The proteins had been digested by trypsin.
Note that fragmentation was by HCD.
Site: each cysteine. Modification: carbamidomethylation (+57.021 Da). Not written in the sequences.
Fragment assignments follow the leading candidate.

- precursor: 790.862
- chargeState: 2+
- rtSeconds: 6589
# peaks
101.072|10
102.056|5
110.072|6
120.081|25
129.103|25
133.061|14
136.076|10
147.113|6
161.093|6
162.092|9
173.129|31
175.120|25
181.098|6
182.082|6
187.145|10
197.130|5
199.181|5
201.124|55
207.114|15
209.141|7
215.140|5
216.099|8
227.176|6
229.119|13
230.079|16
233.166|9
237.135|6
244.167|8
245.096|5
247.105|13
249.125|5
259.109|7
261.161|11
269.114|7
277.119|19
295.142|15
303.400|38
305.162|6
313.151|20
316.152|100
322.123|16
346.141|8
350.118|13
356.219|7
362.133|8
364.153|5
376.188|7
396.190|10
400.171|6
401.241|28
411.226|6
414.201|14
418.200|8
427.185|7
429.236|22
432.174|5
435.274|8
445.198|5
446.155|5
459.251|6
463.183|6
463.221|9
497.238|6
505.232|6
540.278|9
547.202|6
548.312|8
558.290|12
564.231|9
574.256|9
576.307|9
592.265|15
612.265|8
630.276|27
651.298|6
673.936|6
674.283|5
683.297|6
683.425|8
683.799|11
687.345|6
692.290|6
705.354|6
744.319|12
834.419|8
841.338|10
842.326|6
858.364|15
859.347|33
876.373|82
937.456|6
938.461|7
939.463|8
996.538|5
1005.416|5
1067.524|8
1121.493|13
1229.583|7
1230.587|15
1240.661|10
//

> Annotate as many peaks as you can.
133.061 (y1+ +N), 247.105 (y2+ +N), 362.133 (y3+ +D), 463.183 (y4+ +T), 564.231 (y5+ +T), 692.290 (y6+ +Q), 876.373 (y8+ +PS), 1005.416 (y9+ +E), 201.124 (b2+ +SL), 316.152 (b3+ +D), 429.236 (b4+ +I), 576.307 (b5+ +F), 705.354 (b6+ +E), 230.079 (y2-NH3+), 446.155 (y4-NH3+), 547.202 (y5-NH3+), 674.283 (y6-H2O+), 858.364 (y8-H2O+), 859.347 (y8-NH3+), 411.226 (b4-H2O+), 558.290 (b5-H2O+), 687.345 (b6-H2O+), 173.129 (a2+), 401.241 (a4+), 548.312 (a5+), 295.142 (PSQ-H2O internal), 313.151 (PSQ internal), 376.188 (DIF internal), 414.201 (PSQT internal), 432.174 (TTDN internal), 505.232 (DIFE internal), 630.276 (PSQTTD internal), 101.072 (Q immonium), 102.056 (E immonium), 120.081 (F immonium)

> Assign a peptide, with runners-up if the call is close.
- SLDIFEPSQTTDNN 0.99

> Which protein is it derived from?
LD37516p (Dmel\CG11771, Q9VC06), residues 717 to 730.

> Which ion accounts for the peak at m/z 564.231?
m/z 564.231 is labelled y5+, which refers to the last 5 residues (TTDNN), charge 1+.